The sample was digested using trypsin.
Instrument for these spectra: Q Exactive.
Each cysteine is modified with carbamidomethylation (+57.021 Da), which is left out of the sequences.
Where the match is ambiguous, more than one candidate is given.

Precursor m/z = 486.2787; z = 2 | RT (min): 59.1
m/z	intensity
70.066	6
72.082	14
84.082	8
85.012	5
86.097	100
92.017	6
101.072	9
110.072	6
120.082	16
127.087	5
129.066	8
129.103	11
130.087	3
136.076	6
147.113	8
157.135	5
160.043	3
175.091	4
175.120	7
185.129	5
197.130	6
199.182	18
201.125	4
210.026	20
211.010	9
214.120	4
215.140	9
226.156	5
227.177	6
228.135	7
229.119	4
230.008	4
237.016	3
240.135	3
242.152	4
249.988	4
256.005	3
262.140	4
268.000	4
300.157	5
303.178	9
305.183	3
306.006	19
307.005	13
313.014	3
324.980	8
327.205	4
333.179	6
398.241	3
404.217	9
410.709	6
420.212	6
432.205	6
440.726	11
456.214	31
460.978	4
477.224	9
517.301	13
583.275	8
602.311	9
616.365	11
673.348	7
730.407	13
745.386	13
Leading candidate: GAINVLAADK
Posterior probability: 0.99
PTMs: none | Chemical formula: C42H74N12O14 | Calculated mass: 970.5447 Da | Mass error: -2.0 ppm | Bond coverage: 8 of 9 | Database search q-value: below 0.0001
Assignments:
mz,ion
72.082,imm(V)
84.082,imm(K-NH3)
86.097,imm(L/I)
101.072,a2
129.066,b2
129.103,y1-H2O
130.087,y1-NH3
147.113,y1
242.152,b3
262.140,y2
327.205,internal INV
333.179,y3
398.241,internal AINV
404.217,y4
517.301,y5
616.365,y6
730.407,y7